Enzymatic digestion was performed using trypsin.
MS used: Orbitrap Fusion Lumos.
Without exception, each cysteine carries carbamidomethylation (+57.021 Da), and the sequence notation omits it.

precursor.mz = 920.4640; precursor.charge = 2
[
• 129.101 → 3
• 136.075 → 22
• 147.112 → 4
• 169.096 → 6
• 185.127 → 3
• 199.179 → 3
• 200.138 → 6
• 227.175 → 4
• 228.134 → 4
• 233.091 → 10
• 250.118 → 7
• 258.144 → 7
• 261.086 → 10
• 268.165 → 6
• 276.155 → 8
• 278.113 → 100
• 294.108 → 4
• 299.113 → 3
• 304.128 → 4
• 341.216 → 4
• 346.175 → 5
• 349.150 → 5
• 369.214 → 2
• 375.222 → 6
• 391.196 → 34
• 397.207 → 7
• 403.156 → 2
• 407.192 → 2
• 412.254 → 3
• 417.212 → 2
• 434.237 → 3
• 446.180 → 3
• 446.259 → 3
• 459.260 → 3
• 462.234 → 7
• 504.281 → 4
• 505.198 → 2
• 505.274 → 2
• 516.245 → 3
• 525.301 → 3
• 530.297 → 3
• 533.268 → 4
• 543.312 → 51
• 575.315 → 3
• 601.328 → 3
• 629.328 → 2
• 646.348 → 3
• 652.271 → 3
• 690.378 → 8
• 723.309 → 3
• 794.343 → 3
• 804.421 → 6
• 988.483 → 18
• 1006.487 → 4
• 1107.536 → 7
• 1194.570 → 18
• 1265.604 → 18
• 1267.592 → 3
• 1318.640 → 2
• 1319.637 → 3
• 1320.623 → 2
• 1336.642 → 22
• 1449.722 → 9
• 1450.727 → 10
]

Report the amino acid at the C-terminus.
K = lysine.

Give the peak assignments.
* 147.112 = y_1
* 276.155 = y_2
* 375.222 = y_3
* 446.259 = y_4
* 543.312 = y_5
* 690.378 = y_6
* 804.421 = y_7
* 1006.487 = y_8
* 1107.536 = y_9
* 1194.570 = y_10
* 1265.604 = y_11
* 1336.642 = y_12
* 1449.722 = y_13
* 278.113 = b_2
* 391.196 = b_3
* 504.281 = b_4
* 575.315 = b_5
* 646.348 = b_6
* 129.101 = y_1-H2O
* 258.144 = y_2-H2O
* 525.301 = y_5-H2O
* 988.483 = y_8-H2O
* 1318.640 = y_12-H2O
* 1319.637 = y_12-NH3
* 261.086 = b_2-NH3
* 629.328 = b_6-NH3
* 250.118 = a_2
* 169.096 = internal PA
* 185.127 = internal IA
* 199.179 = internal II-CO
* 200.138 = internal NI-CO
* 227.175 = internal II
* 228.134 = internal NI
* 268.165 = internal PAV
* 304.128 = internal TW[Oxidation]
* 341.216 = internal NII
* 397.207 = internal PAVE
* 412.254 = internal NIIA
* 505.198 = internal STW[Oxidation]N
* 136.075 = imm Y
* 1450.727 = y_13+i

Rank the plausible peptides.
YNIIAASTW[Oxidation]NFPAVEK (90%)

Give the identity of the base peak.
The peak at m/z 278.113 belongs to b_2, i.e. the first 2 residues (YN), charge 1+.